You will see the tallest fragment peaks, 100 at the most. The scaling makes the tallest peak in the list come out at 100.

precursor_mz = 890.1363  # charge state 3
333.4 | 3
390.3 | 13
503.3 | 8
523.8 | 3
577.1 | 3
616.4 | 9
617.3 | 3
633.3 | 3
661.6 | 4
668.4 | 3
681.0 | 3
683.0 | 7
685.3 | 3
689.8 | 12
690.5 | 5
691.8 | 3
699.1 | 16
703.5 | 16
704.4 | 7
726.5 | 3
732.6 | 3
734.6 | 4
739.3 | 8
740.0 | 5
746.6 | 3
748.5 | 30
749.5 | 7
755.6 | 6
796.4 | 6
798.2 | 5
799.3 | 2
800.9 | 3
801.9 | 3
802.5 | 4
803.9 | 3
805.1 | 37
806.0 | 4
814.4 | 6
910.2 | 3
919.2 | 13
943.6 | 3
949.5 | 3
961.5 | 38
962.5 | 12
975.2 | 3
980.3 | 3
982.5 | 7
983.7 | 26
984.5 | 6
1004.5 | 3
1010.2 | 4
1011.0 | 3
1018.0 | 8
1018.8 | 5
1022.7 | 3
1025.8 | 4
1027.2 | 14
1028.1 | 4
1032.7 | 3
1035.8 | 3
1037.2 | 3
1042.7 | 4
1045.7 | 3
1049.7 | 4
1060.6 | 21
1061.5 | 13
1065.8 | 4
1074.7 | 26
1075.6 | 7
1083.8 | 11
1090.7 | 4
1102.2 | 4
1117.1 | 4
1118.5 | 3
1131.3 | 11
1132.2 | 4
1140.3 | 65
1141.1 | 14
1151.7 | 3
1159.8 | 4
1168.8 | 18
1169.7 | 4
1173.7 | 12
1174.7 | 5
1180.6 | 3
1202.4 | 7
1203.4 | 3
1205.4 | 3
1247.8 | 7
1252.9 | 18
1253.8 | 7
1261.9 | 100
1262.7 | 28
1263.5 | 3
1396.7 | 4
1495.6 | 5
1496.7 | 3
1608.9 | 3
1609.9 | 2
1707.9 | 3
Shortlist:
  MLVTALHESPTSEVLVEESILGWK	99%
Elemental formula: C120H194N28O38S; Intensity explained: 65%; Protein: Carbamoyl phosphate synthase large subunit (carB, A0A1Z3NB39); Taxon: Bdellovibrio bacteriovorus
Marked peaks: 390.3 [y3], 503.3 [y4], 616.4 [y5], 617.3 [y5+i], 689.8 [b13-H2O^2], 699.1 [b13^2], 703.5 [y6], 704.4 [y6+i], 739.3 [b14-H2O^2], 748.5 [b14^2], 805.1 [b15^2], 919.2 [b17^2], 961.5 [y8], 962.5 [y8+i], 982.5 [b9], 983.7 [b18^2], 1027.2 [b19^2], 1060.6 [y9], 1074.7 [b20-H2O^2], 1083.8 [b20^2], 1131.3 [b21-H2O^2], 1140.3 [b21^2], 1168.8 [b22^2], 1173.7 [y10], 1174.7 [y10+i], 1180.6 [b11], 1252.9 [b23-H2O^2], 1261.9 [b23^2], 1396.7 [b13], 1608.9 [b15], 1609.9 [b15+i], 1707.9 [b16]

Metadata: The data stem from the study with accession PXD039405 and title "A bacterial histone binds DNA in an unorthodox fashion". The sample: organism: Bdellovibrio bacteriovorus; material: cells; extract: sucrose gradient top fraction (soluble cytosolic proteins); method: LTQ Orbitrap Velos, CID, 120 min stepped gradient. Digest: trypsin. The method of fragmentation was CID. The fragment scans are low resolution (about ±0.5 m/z).